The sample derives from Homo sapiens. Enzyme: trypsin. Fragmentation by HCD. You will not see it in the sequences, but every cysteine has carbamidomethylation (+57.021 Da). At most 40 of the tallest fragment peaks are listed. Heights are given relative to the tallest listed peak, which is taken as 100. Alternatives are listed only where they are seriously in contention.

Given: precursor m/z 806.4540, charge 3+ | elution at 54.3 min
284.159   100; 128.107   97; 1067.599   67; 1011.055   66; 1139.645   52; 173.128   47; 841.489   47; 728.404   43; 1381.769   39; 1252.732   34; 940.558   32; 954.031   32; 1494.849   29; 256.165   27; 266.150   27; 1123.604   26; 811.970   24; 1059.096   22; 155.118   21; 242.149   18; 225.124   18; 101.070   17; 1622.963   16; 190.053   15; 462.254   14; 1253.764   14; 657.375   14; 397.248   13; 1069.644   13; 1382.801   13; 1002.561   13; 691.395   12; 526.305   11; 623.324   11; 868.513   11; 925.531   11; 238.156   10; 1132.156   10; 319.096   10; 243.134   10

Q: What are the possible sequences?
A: [Acetyl]-LQLNGNLQLELAQVLAQERPK - 99%

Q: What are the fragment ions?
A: 101.07 = Imm-Q | 128.11 = a1 | 225.12 = internal-LE-18 | 242.15 = internal-QL | 243.13 = internal-LE | 256.17 = a2 | 266.15 = b2-18 | 284.16 = b2 | 397.25 = b3 | 526.31 = y9-17^2+ | 657.38 = y5 | 691.40 = y12^2+ | 728.40 = y6 | 811.97 = y14^2+ | 841.49 = y7 | 868.51 = y15^2+ | 925.53 = y16^2+ | 940.56 = y8 | 954.03 = y17^2+ | 1002.56 = y18-17^2+ | 1011.06 = y18^2+ | 1059.10 = y19-17^2+ | 1067.60 = y19^2+ | 1139.65 = y10 | 1252.73 = y11 | 1381.77 = y12 | 1494.85 = y13

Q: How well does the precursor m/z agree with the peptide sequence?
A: The theoretical m/z is 806.4552, which gives an error of -1.5 ppm.

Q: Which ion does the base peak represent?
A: The ion b2 accounts for m/z 284.159: the first 2 residues (LQ), charge 1+.